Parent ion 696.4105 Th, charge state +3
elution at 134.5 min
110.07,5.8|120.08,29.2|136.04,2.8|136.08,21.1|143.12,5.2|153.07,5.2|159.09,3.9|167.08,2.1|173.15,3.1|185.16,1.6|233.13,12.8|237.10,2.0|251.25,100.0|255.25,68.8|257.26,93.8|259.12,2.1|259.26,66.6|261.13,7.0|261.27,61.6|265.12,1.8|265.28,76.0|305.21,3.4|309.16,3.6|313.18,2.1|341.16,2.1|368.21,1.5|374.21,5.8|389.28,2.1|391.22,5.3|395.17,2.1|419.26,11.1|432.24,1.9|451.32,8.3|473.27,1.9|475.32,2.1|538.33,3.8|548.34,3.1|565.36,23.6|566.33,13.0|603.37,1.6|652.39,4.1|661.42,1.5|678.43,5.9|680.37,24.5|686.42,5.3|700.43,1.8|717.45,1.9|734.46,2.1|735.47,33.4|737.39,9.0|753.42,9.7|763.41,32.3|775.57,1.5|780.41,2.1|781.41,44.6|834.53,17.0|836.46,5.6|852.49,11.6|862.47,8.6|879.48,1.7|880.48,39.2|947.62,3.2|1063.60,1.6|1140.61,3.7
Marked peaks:
mz,ion
451.32,y1 +K[TMTpro]
565.36,y2 +N
735.47,y4 +GI
834.53,y5 +V
947.62,y6 +I
419.26,b1 +[TMTpro]-N
566.33,b2 +F
680.37,b3 +N
781.41,b4 +T
880.48,b5 +V
1140.61,b7 +PY
548.34,y2-17
661.42,y3-17
763.41,b4-18
862.47,b5-18
538.33,a2
753.42,a4
852.49,a5
374.21,PYI internal
473.27,VPYI internal
120.08,imm(F)
136.08,imm(Y)
305.21,tag ion
ID: [TMTpro]-NFNTVPYIVGINK[TMTpro]
Confidence: 90%
Competing matches: [TMTpro]-NFNTVPYLVGINK[TMTpro] (confidence 10%)
Chemical formula: C85[13C]14H157N19[15N]4O25 | Calculated monoisotopic mass: 2086.2072 Da | Bond coverage: 10 of 12 | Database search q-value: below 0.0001 | Precursor neutral mass: 2086.210 Da | Stretches of unproven order: P6-Y7, G10-I11

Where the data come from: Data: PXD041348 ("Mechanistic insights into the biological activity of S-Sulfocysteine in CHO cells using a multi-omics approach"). The sample was taken from Cricetulus griseus. Recorded for this sample: run type: fraction series; strain: CHO-K1 GS; material: cells; extract: tryptic peptides, high pH reversed-phase fraction; fraction: fraction 4. The peptides come from proteins digested with trypsin. Acquired on timsTOF Pro.